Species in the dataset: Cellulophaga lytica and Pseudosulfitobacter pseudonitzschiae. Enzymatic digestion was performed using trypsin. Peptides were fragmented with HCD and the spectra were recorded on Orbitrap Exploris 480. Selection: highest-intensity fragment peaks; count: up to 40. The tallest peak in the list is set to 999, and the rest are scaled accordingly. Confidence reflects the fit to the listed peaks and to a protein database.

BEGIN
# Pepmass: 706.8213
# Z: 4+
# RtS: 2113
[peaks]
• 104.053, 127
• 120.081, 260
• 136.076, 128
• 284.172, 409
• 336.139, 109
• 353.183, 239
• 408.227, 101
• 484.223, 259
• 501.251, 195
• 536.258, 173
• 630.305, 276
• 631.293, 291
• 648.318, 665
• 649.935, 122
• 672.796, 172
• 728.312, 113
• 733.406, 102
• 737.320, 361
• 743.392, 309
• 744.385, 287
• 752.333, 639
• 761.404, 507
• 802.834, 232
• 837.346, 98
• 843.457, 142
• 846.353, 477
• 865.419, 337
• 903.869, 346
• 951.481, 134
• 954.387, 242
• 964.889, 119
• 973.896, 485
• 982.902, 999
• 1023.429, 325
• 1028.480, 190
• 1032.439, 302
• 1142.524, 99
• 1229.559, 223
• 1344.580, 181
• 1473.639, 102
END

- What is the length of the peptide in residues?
  Number of residues: 25.

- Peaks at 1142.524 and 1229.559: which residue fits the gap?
  A difference of 87.035 is observed; it matches serine (S), residue mass 87.032.

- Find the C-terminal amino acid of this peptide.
  Lysine [K].

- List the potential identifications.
  QALGMFLVGTDSMEDSNYISEHDHK
Posterior probability: 0.99

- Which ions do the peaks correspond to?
  982.902: y17^2+, 648.318: b6, 752.333: y6, 761.404: b7, 973.896: y17-H2O^2+, 846.353: y14^2+, 284.172: y2, 737.320: y12^2+, 903.869: y15^2+, 865.419: y7, 1023.429: y18-H2O^2+, 743.392: b7-H2O, 1032.439: y18^2+, 631.293: b6-NH3, 744.385: b7-NH3, 630.305: b6-H2O, 120.081: Imm-F, 484.223: b5-NH3, 954.387: y16^2+, 353.183: b4-NH3, 802.834: y13^2+, 1229.559: y10, 501.251: b5, 1028.480: y8, 1344.580: y11, 536.258: y4, 672.796: y11^2+, 136.076: Imm-Y, 104.053: Imm-M, 728.312: y12-H2O^2+, 336.139: internal GMF, 1473.639: y12, 733.406: a7, 1142.524: y9, 837.346: y14-H2O^2+

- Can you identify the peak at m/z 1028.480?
  That's y8 at m/z 1028.480, in other words the last 8 residues (YISEHDHK), charge 1+.

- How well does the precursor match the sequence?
  The deviation from the calculated m/z of 706.8193 is +2.9 ppm.

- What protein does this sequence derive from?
  3-hydroxyacyl-CoA dehydrogenase NAD-binding protein (Celly_2545, F0RIL8, Cellulophaga lytica), residues 719 to 743.

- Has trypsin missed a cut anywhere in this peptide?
  It has none.